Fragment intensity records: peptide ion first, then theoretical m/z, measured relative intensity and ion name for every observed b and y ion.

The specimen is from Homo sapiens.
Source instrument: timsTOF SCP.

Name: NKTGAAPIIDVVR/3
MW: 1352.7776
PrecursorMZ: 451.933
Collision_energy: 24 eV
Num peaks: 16
320.67 59 b_7 2+
373.26 53 y_3
377.22 16 b_8 2+
401.21 59 b_4
406.26 100 y_7 2+
441.77 34 y_8 2+
472.25 40 b_5
488.28 58 y_4
543.29 94 b_6
601.37 66 y_5
640.34 21 b_7
714.45 29 y_6
753.43 40 b_8
811.50 40 y_7
866.51 23 b_9
981.54 16 b_10

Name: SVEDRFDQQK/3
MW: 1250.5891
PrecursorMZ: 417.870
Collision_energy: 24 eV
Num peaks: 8
333.17 63 y_5 2+
411.22 53 y_6 2+
468.73 36 y_7 2+
533.25 100 y_8 2+
582.79 35 y_9 2+
587.28 32 b_5
849.37 19 b_7
936.45 17 y_7

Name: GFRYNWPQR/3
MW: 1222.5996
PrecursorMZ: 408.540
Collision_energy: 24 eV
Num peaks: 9
303.18 59 y_2
319.66 56 b_5 2+
361.20 52 b_3
400.23 80 y_3
524.26 34 b_4
525.25 56 b_8 2+
586.31 42 y_4
638.30 100 b_5
824.38 16 b_6

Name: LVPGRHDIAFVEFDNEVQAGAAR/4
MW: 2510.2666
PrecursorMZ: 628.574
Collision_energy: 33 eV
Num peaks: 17
317.19 42 y_3
336.69 54 y_7 2+
374.21 49 y_4
444.76 100 b_8 2+
445.25 64 y_5
553.81 60 b_10 2+
573.31 66 y_6
660.39 13 b_6
667.86 48 b_12 2+
672.38 93 y_7
775.42 30 b_7
798.91 38 b_14 2+
801.42 40 y_8
812.39 12 y_15 2+
855.93 75 b_15 2+
888.51 40 b_8
920.45 46 b_16 2+

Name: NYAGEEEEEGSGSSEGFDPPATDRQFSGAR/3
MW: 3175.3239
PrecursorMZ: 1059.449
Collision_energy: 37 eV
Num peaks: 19
349.15 56 b_3
390.21 61 y_4
406.17 69 b_4
519.26 100 y_9 2+
535.21 64 b_5
651.83 89 y_12 2+
664.26 38 b_6
709.34 96 y_13 2+
793.30 25 b_7
875.91 72 y_16 2+
919.43 72 y_17 2+
922.34 39 b_8
991.45 47 y_19 2+
1051.39 18 b_9
1063.48 66 y_21 2+
1128.00 68 y_22 2+
1257.04 46 y_24 2+
1321.57 31 y_25 2+
1414.60 82 y_27 2+

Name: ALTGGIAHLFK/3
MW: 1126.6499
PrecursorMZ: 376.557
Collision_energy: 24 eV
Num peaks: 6
272.67 100 y_4 2+
364.73 43 y_6 2+
393.24 56 y_7 2+
407.27 42 y_3
544.32 54 y_4
615.36 30 y_5

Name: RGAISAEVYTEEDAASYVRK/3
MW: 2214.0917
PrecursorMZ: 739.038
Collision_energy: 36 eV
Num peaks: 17
362.21 51 y_6 2+
524.77 53 b_10 2+
556.32 39 b_6
565.35 23 y_4
652.38 35 y_5
653.82 5 b_12 2+
685.36 57 b_7
716.34 19 y_12 2+
723.41 31 y_6
765.88 5 y_13 2+
784.43 100 b_8
794.45 51 y_7
909.43 53 y_16 2+
909.48 18 y_8
947.49 24 b_9
956.95 48 b_18 2+
1038.52 32 y_9

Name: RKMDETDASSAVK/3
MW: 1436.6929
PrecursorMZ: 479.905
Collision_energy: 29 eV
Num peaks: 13
266.14 100 b_4 2+
285.20 67 b_2
339.18 57 y_7 2+
404.25 51 y_4
416.24 67 b_3
438.70 60 b_7 2+
491.28 98 y_5
531.27 74 b_4
562.32 71 y_6
660.31 26 b_5
677.35 61 y_7
761.36 48 b_6
778.39 51 y_8